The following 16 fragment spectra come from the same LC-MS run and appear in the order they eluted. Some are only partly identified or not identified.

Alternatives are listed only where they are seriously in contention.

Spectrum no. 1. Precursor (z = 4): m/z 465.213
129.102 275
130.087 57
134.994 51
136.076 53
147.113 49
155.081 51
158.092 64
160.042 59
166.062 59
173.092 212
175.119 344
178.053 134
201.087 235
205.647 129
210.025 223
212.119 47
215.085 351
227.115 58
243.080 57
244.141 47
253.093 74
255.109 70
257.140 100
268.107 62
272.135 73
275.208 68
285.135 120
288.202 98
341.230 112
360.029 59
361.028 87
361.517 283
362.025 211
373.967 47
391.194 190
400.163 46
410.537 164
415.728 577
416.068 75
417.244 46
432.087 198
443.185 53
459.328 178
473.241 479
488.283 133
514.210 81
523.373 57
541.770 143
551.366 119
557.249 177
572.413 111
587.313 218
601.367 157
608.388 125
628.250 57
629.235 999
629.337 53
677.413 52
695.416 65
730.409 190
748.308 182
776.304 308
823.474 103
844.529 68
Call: C[Pyro-carbamidomethyl]VDRDFHDSRPVSER
Probability: 0.70
Could also be: other [0.30]
Peak identities:
y_1 +R	175.119
y_3 +SE	391.194
y_5 +PV	587.313
y_7++ +SR	415.728
y_8++ +D	473.241
y_9++ +H	541.770
y_9+++	361.517
y_10+++ +F	410.537
b_2 +C[Pyro-carbamidomethyl]V	243.080
b_4 +DR	514.210
b_5 +D	629.235
b_6 +F	776.304
y_1-NH3	158.092
a_2	215.085
a_6	748.308
internal SR	244.141
internal HD	253.093
internal FH-CO	257.140
internal DR	272.135
internal FH	285.135
internal DFH	400.163

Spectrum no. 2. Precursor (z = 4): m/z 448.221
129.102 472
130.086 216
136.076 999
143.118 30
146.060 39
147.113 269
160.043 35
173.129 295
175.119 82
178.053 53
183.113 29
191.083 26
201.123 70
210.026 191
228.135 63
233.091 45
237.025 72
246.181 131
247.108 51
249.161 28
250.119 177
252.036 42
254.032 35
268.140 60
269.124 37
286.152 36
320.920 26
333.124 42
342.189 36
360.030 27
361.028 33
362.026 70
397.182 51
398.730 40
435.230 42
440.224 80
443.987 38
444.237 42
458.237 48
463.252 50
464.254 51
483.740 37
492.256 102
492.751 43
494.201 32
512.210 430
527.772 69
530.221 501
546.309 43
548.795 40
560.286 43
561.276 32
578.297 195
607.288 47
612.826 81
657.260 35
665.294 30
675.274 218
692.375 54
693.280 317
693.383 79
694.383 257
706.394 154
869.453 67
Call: EREDYLNYKNSMVK selected as M+1
Probability: 0.99
Mods: none
From protein: Uncharacterized protein (LtaPh_2809900, A0A640KKK0)
Order taken from the database: E1-R2, E3-D4, S11-M12
Peak identities:
y_1 +K	147.113
y_2 +V	246.181
y_4 +SM	464.254
y_5 +N	578.297
y_6 +K	706.394
y_7 +Y	869.453
y_7++	435.230
y_8++ +N	492.256
y_9++ +L	548.795
b_2 +ER	286.152
b_4 +ED	530.221
b_5 +Y	693.280
y_1-H2O	129.102
y_1-NH3	130.086
y_5-H2O	560.286
y_5-NH3	561.276
y_8-NH3++	483.740
b_2-H2O	268.140
b_2-NH3	269.124
b_3-H2O	397.182
b_4-H2O	512.210
b_5-H2O	675.274
a_5	665.294
internal LN	228.135
internal NSM	333.124
immonium Y	136.076

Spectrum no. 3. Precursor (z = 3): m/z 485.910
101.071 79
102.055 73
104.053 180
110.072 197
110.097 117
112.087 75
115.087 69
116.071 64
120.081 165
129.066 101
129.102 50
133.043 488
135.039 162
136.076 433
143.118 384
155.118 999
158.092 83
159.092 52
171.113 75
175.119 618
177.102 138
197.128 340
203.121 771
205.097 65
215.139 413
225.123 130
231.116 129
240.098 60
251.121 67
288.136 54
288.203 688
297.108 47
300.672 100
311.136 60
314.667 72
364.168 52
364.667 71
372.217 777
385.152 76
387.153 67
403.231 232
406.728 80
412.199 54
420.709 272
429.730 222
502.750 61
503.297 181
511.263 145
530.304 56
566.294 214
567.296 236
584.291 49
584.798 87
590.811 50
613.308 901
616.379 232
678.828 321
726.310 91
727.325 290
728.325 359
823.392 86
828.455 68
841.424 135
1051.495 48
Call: VMGFYN[Deamidated]GRQGAVR
Probability: 0.98
Mods: deamidation on N6
Order taken from the database: G7-R8, Q9-V12
Peak identities:
y_1 +R	175.119
y_5	530.304
y_7++ +GR	372.217
y_8++ +N[Deamidated]	429.730
y_9++ +Y	511.263
y_10++ +F	584.798
y_11++ +G	613.308
y_12++ +M	678.828
b_2 +VM	231.116
b_3 +G	288.136
y_1-NH3	158.092
y_8-NH3	841.424
y_9-NH3++	502.750
a_2	203.121
immonium Q	101.071
immonium M	104.053
immonium R-NH3	112.087
immonium F	120.081
immonium Y	136.076

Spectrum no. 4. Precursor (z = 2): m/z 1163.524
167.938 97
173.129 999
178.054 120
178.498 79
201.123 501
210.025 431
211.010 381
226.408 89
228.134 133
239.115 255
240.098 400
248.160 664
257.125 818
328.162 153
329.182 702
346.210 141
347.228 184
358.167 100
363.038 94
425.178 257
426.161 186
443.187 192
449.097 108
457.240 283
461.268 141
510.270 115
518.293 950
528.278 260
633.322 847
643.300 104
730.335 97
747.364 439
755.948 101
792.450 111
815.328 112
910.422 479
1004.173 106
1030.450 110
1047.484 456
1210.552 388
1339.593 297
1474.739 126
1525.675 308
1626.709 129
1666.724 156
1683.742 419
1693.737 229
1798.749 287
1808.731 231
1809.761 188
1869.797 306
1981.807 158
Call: TVQQADGTWEYHYNN[Deamidated]GNVTK
Probability: 0.99
Mods: deamidation on N15
From protein: Uncharacterized protein (LtaPh_3408100, A0A640KRK2)
Order taken from the database: T1-V2, T19-K20
Peak identities:
y_2 +TK	248.160
y_3 +V	347.228
y_4 +N	461.268
y_5 +G	518.293
y_6 +N[Deamidated]	633.322
y_7 +N	747.364
y_8 +Y	910.422
y_9 +H	1047.484
y_10 +Y	1210.552
y_11 +E	1339.593
y_12 +W	1525.675
y_13 +T	1626.709
y_14 +G	1683.742
y_15 +D	1798.749
y_16 +A	1869.797
b_2 +TV	201.123
b_3 +Q	329.182
b_4 +Q	457.240
b_5 +A	528.278
b_6 +D	643.300
b_14	1693.737
b_15 +N[Deamidated]	1808.731
y_7-NH3	730.335
y_9-NH3	1030.450
y_14-NH3	1666.724
b_5-H2O	510.270
a_2	173.129
internal VQ	228.134
internal QQ	257.125
internal QQA	328.162
internal QQAD	443.187

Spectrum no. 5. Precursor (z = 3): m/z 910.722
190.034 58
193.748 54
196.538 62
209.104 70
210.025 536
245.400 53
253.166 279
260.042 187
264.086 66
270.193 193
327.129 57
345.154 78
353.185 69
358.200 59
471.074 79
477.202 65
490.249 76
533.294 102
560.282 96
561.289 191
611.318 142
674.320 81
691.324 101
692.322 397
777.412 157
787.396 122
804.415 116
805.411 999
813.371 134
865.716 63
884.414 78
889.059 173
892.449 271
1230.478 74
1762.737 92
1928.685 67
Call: IRPEDSDAWTESMEDM[Oxidation]DRSESAR selected as M+1
Probability: 0.60
Could also be: IRPEDSDAWTESM[Oxidation]EDMDRSESAR selected as M+1 [0.30]
Same sequence; the site is what is uncertain.
From protein: Uncharacterized protein (LtaPh_3535400, A0A640KU25)
Peak identities for the leading candidate:
y_6++	353.185
y_21++	1230.478
b_2 +IR	270.193
b_5 +PED	611.318
b_7 +SD	813.371
b_8 +A	884.414
b_15	1762.737
b_2-NH3	253.166
p-CH4SO+++	889.059

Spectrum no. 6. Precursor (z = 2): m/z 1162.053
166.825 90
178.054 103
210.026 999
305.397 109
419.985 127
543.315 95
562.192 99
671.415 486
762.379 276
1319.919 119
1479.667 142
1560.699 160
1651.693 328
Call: YREVVDGTEWEDGDPLGEKK selected as M+1
Probability: 0.60
Could also be: other [0.40]
Peak identities:
y_6	671.415
y_14	1560.699
b_6	762.379
b_12	1479.667
b_14 +GD	1651.693

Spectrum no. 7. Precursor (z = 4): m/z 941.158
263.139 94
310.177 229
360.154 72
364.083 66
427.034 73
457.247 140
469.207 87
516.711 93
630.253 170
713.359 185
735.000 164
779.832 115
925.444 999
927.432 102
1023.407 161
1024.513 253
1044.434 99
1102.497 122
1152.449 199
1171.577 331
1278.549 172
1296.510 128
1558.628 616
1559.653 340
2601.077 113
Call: YVDHDTYEEKYDPHWEC[Carbamidomethyl]NAHFVPDQQFYK selected as M+1
Probability: 0.70
Could also be: YVDHDTYEEKYDPHWEC[Carbamidomethyl]N[Deamidated]AHFVPDQQFYK [0.15]
Deamidation and a 13C precursor both add about 1 Da.
From protein: Uncharacterized protein (LtaPh_3307201, A0A640KRR6)
Peak identities for the leading candidate:
y_2 +YK	310.177
y_3 +F	457.247
y_5 +QQ	713.359
y_7 +PD	925.444
y_8 +V	1024.513
y_9 +F	1171.577
y_17+++	735.000
b_2 +YV	263.139
b_5 +DHD	630.253
b_8 +TYE	1023.407
b_9 +E	1152.449
b_12 +KYD	1558.628
b_12++	779.832
b_3-H2O	360.154
internal PDQQ	469.207

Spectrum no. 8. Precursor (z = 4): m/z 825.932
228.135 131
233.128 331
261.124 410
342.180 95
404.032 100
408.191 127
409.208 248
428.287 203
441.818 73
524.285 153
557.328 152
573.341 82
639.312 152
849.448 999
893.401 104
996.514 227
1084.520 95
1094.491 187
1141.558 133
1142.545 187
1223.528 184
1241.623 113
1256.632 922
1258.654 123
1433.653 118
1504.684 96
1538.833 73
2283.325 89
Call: LNNLERPTGVKHNQQNTVPYFPLDTFTR selected as M+1
Probability: 0.85
Could also be: other [0.15]
Mods: none
From protein: Ribosomal protein S6 (LtaPh_3404400, A0A640KX95)
Order taken from the database: L1-N2, L4-V18, P19-Y20, P22-L23, T25-R28
Peak identities:
y_4	524.285
y_5 +D	639.312
y_7 +PL	849.448
y_8 +F	996.514
y_10 +PY	1256.632
b_2 +LN	228.135
b_3 +N	342.180
y_9-NH3	1142.545
internal PY-CO	233.128
internal PY	261.124
internal PYF	408.191

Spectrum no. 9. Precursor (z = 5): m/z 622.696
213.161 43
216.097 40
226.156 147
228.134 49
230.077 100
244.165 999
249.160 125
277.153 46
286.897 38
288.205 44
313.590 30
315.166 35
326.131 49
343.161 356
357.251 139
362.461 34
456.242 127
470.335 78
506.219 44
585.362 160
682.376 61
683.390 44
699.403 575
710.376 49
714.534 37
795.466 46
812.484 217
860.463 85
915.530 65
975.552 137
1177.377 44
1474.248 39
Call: GGDRGFRGDGSTDN[Deamidated]GHQVTSMYLNDLLPK selected as M+1
Probability: 0.85
Could also be: other [0.15]
Mods: deamidation on N14
From protein: Uncharacterized protein (LtaPh_0503500, A0A640K7X8)
Order taken from the database: G1-D3, R4-M21, P28-K29
Peak identities:
y_2 +PK	244.165
y_3 +L	357.251
y_4 +L	470.335
y_5 +D	585.362
y_6 +N	699.403
y_7 +L	812.484
y_8 +Y	975.552
b_3 +GGD	230.077
y_2-H2O	226.156
y_6-NH3	682.376
y_7-NH3	795.466
internal QV	228.134
internal YL-CO	249.160
internal YL	277.153
internal LND	343.161
internal LNDL	456.242

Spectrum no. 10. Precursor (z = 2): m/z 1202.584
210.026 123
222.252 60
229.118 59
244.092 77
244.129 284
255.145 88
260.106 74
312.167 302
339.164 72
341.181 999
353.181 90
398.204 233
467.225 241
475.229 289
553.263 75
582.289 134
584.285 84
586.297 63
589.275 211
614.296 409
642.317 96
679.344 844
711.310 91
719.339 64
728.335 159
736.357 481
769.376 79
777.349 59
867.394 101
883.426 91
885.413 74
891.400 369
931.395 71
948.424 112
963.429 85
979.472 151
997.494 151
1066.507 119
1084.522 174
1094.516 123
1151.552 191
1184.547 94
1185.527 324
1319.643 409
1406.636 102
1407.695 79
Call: EVVNEAQNLSPAGPNFGPPSGPPQ selected as M+1
Probability: 0.99
Mods: none
From protein: Dead/DEAH box helicase-like protein (LtaPh_0908600, A0A640KF27)
Order taken from the database: E1-V2, V3-A6, Q7-L9, P11-A12, P14-N15, P19-S20, P23-Q24
Peak identities:
y_2 +PQ	244.129
y_3 +P	341.181
y_4 +G	398.204
y_6 +PS	582.289
y_7 +P	679.344
y_8 +G	736.357
y_9 +F	883.426
y_11 +PN	1094.516
y_12 +G	1151.552
y_14 +PA	1319.643
b_2 +EV	229.118
b_6	642.317
b_9 +QNL	997.494
b_10 +S	1084.522
y_5-H2O	467.225
y_8-NH3	719.339
b_5-H2O	553.263
b_8-NH3	867.394
b_9-H2O	979.472
b_10-H2O	1066.507
internal NE	244.092
internal GPPS	339.164
internal PAGPNF	584.285

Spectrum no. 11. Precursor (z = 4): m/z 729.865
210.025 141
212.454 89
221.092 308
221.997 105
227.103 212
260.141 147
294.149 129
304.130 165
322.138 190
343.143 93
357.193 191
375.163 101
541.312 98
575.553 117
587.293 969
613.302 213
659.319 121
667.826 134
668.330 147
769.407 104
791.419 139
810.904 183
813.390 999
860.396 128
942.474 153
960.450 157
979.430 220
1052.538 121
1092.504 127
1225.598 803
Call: GYTAEWRDLKNPMKPPAFPEPWER selected as M+1
Probability: 0.90
Mods: none
From protein: Uncharacterized protein (LtaPh_2409100, A0A640KI98)
Order taken from the database: G1-Y2, A4-D8, K10-N11, P12-K14, P15-A17, P19-E20, P21-R24
Peak identities:
y_4	587.293
y_4++	294.149
y_6 +PE	813.390
y_7 +F	960.450
y_10 +PPA	1225.598
y_10++	613.302
b_2 +GY	221.092
b_3 +T	322.138
b_8	979.430
b_9 +L	1092.504
b_11++ +KN	667.826
b_3-H2O	304.130
b_4-H2O	375.163
b_11-NH3++	659.319
internal PE	227.103
internal MK	260.141
internal NPM	343.143
internal PMK	357.193
b_11++ M+1	668.330

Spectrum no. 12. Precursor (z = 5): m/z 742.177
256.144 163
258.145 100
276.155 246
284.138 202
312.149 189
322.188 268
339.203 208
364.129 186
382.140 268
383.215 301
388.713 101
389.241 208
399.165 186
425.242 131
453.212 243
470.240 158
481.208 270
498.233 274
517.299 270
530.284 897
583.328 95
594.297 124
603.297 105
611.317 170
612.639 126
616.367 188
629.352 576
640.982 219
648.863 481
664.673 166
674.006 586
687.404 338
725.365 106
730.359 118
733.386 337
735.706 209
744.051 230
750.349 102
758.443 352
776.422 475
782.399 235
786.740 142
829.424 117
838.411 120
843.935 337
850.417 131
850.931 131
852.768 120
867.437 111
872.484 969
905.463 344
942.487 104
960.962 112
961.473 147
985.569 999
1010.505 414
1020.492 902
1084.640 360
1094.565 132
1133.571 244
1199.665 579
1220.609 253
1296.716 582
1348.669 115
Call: IAHGQQDLTERNTVHYGVPIQQSIDEFVFAHR selected as M+1
Probability: 0.99
Mods: none
From protein: Uncharacterized protein (LtaPh_2719700, A0A640KKQ5)
Order taken from the database: I1-H3, G4-D7, L8-V14, Y16-G17, P19-I20, A30-R32
Peak identities:
y_3 +AHR	383.215
y_4 +F	530.284
y_5 +V	629.352
y_6 +F	776.422
y_6++	388.713
y_7 +E	905.463
y_8 +D	1020.492
y_9 +I	1133.571
y_10 +S	1220.609
y_11 +Q	1348.669
y_14++ +PIQ	843.935
b_3 +IAH	322.188
b_7	750.349
b_14++	782.399
b_15++ +H	850.931
b_17++ +YG	960.962
b_17+++	640.982
b_18++ +V	1010.505
b_18+++	674.006
b_20+++ +PI	744.051
b_21+++ +Q	786.740
b_22+++ +Q	829.424
y_12-NH3++	730.359
internal PIQ	339.203

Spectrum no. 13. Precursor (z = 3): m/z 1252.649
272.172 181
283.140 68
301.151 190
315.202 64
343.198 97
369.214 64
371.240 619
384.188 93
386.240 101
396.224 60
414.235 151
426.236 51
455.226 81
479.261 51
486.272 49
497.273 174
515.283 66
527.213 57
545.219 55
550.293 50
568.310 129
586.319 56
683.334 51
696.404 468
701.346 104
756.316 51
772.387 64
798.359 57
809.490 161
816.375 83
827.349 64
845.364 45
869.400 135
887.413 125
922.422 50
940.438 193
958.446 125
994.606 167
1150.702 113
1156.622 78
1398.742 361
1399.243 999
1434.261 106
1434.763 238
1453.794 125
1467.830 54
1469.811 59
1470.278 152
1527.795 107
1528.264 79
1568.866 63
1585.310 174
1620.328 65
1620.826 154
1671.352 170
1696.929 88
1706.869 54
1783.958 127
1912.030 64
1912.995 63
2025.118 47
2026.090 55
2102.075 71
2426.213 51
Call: LTGAATADDAAPSSTVTQALQ[Deamidated]SGATSTEGVGKLPLDVPR selected as M+1
Probability: 0.70
Could also be: LTGAATADDAAPSSTVTQ[Deamidated]ALQSGATSTEGVGKLPLDVPR selected as M+1 [0.20]
From protein: Mitochondrial small ribosomal subunit Rsm22 (LtaPh_2403200, A0A640KIN5)
Peak identities for the leading candidate:
y_2 +PR	272.172
y_3 +V	371.240
y_4 +D	486.272
y_6 +PL	696.404
y_7 +L	809.490
y_9 +GK	994.606
y_11 +GV	1150.702
y_14 +STE	1467.830
y_15 +T	1568.866
y_17 +GA	1696.929
y_18 +S	1783.958
y_19 +Q[Deamidated]	1912.995
y_20 +L	2026.090
y_28++	1399.243
y_29++ +A	1434.763
y_30++ +A	1470.278
y_31++ +D	1527.795
y_32++ +D	1585.310
y_33++ +A	1620.826
y_34++ +T	1671.352
y_35++ +A	1706.869
b_4	343.198
b_5 +A	414.235
b_6 +T	515.283
b_7 +A	586.319
b_8 +D	701.346
b_9 +D	816.375
b_10 +A	887.413
b_11 +A	958.446
b_5-H2O	396.224
b_6-H2O	497.273
b_7-H2O	568.310
b_8-H2O	683.334
b_9-H2O	798.359
b_10-H2O	869.400
b_11-H2O	940.438
a_4	315.202
a_5	386.240
internal TQA-H2O	283.140
internal TQA	301.151

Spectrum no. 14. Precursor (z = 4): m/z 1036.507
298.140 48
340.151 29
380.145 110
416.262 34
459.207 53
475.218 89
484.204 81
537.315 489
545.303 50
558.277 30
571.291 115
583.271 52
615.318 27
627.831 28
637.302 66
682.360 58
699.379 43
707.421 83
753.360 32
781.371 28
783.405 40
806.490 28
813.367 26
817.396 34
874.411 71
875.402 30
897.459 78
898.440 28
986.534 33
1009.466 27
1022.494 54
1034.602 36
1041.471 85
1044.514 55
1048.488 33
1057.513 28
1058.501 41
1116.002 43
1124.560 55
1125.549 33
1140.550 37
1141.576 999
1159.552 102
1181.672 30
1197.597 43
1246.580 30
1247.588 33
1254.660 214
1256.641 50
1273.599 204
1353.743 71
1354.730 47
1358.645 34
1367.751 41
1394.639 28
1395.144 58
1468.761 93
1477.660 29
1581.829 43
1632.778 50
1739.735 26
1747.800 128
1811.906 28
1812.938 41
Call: TDYLPRFEHNPYVDPDGVDVTELDVLPFNTHEQIR selected as M+2
Probability: 0.99
Mods: none
From protein: Uncharacterized protein (LtaPh_2117000, A0A640KFB9)
Order taken from the database: T1-Y3, L4-E8, P11-V13, P15-V18, T21-E22, Q33-R35
Peak identities:
y_3 +QIR	416.262
y_4 +E	545.303
y_5 +H	682.360
y_6 +T	783.405
y_7 +N	897.459
y_8 +F	1044.514
y_9 +P	1141.576
y_9++	571.291
y_10 +L	1254.660
y_10++	627.831
y_11 +V	1353.743
y_12 +D	1468.761
y_13 +L	1581.829
y_15 +TE	1811.906
y_21++	1197.597
b_3 +TDY	380.145
b_8	1022.494
b_9 +H	1159.552
b_10 +N	1273.599
b_10++	637.302
b_13 +PYV	1632.778
b_14 +D	1747.800
b_14++	874.411
b_14+++	583.271
b_18++	1058.501
b_19++ +D	1116.002
b_24++	1394.639
y_9-NH3	1124.560
y_20-NH3++	1140.550
y_22-NH3++	1246.580
b_4-H2O	475.218
internal TELD	459.207
internal PDGVD	484.204
internal PRFEHN	781.371
b_24++ M+1	1395.144

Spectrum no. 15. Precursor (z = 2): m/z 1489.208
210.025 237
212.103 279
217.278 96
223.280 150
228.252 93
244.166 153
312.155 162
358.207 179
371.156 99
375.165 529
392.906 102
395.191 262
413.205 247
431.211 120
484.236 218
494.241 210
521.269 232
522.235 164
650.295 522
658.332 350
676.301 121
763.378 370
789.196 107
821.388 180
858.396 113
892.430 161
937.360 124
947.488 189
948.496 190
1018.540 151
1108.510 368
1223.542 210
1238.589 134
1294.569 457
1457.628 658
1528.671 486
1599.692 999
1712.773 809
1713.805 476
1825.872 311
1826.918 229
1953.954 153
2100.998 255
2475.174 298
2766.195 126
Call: ESLTAPNYFQILAAYADESAYHYNPK selected as M+1
Probability: 0.99
Mods: none
From protein: Uncharacterized protein (LtaPh_2409100, A0A640KI98)
Order taken from the database: E1-T4, P6-Y8, E18-S19, P25-K26
Peak identities:
y_2 +PK	244.166
y_3 +N	358.207
y_4 +Y	521.269
y_5 +H	658.332
y_6 +Y	821.388
y_7 +A	892.430
y_9 +ES	1108.510
y_10 +D	1223.542
y_11 +A	1294.569
y_12 +Y	1457.628
y_13 +A	1528.671
y_14 +A	1599.692
y_15 +L	1712.773
y_16 +I	1825.872
y_17 +Q	1953.954
y_18 +F	2100.998
y_21 +PNY	2475.174
b_4	431.211
b_3-H2O	312.155
b_4-H2O	413.205
b_5-H2O	484.236
b_8-H2O	858.396
internal PN	212.103
internal PNY	375.165
internal PNYF	522.235
internal PNYFQ	650.295
internal PNYFQI	763.378

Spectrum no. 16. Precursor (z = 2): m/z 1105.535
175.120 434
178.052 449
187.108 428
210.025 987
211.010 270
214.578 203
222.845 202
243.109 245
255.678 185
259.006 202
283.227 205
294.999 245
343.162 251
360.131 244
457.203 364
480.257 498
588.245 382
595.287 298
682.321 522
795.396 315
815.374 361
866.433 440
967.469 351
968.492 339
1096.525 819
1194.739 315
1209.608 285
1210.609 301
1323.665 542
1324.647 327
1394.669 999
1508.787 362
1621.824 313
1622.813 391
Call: DVQNMNLANIETAISDYAAR selected as M+1
Probability: 0.99
Mods: none
From protein: Dihydrolipoamide acetyltransferase component of pyruvate dehydrogenase complex (LtaPh_2825000, A0A640KLE9)
Order taken from the database: D1-Q3, N6-L7, Y17-A19
Peak identities:
y_1 +R	175.120
y_4 +YAA	480.257
y_5 +D	595.287
y_6 +S	682.321
y_7 +I	795.396
y_8 +A	866.433
y_9 +T	967.469
y_10 +E	1096.525
y_11 +I	1209.608
y_12 +N	1323.665
y_13 +A	1394.669
y_15 +NL	1621.824
b_3 +DVQ	343.162
b_4 +N	457.203
b_5 +M	588.245
b_7 +NL	815.374
a_2	187.108
internal QN	243.109
y_11 M+1	1210.609

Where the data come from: Species in the dataset: Leishmania tarentolae and Trypanosoma cruzi cruzi. Digestion: trypsin. Spectra were recorded on Q Exactive using HCD fragmentation.